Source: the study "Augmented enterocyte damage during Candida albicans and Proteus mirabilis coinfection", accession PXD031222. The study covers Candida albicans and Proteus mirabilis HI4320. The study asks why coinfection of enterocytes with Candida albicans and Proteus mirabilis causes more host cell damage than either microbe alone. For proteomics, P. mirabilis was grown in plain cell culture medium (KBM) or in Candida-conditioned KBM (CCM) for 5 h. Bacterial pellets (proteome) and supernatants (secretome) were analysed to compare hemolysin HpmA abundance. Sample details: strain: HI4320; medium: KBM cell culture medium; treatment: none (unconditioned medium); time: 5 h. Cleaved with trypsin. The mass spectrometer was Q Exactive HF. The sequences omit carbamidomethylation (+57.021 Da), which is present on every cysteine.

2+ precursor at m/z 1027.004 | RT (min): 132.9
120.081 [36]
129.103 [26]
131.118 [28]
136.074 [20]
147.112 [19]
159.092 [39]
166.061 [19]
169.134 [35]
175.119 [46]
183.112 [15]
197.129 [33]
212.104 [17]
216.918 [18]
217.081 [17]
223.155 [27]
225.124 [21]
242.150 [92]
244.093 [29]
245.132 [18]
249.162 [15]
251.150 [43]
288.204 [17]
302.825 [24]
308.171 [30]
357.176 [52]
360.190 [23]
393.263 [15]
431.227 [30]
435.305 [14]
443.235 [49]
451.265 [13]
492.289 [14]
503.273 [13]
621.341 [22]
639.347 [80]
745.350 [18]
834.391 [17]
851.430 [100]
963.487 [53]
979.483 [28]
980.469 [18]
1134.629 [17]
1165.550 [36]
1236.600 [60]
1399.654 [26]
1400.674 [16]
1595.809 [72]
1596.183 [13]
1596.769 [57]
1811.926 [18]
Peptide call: IQDTPVYAWQPDSTYIR
Probability correct: 99%
Other candidates: none close
PTMs: none
Calculated monoisotopic mass: 2051.9953 Da
Matched intensity: 54%
Backbone bonds with an ion: 11 of 16
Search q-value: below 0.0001
Source protein: Aconitate hydratase (acnA, B4EW11)
Fragment assignments: imm. Y (136.074), imm. W (159.092), internal-PV-CO (169.134), y1 (175.119), internal-PV (197.129), internal-DT (217.081), b2-NH3 (225.124), b2 (242.150), internal-QD (244.093), y2 (288.204), b3 (357.176), internal-PVY (360.190), internal-PVYA (431.227), y3 (451.265), y5-H2O (621.341), y5 (639.347), y7-NH3 (834.391), y7 (851.430), y8 (979.483), y9 (1165.550), y10 (1236.600), y11 (1399.654)